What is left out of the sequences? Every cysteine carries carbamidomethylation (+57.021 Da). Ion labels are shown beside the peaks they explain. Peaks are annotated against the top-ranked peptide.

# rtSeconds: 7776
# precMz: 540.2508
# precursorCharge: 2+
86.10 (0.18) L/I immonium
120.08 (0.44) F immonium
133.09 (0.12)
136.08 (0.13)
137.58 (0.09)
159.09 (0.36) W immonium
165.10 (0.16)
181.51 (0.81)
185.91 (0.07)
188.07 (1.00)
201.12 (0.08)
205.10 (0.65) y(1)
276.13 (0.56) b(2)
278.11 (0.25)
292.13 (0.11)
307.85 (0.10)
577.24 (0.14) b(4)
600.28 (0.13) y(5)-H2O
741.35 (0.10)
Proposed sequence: FQWDLNAW
Assignment confidence: 70%
Not ruled out: none close
Neutral mass: 1078.487 Da

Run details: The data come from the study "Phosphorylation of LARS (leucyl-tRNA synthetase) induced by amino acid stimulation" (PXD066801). This sample is of Homo sapiens origin. Sample conditions: strain: HEK293T; material: cells; genotype: overexpression of FLAG-tagged LARS; extract: anti-FLAG affinity purification, in-gel digest of LARS band. Digestion was done with trypsin. Spectra were acquired on Orbitrap Eclipse.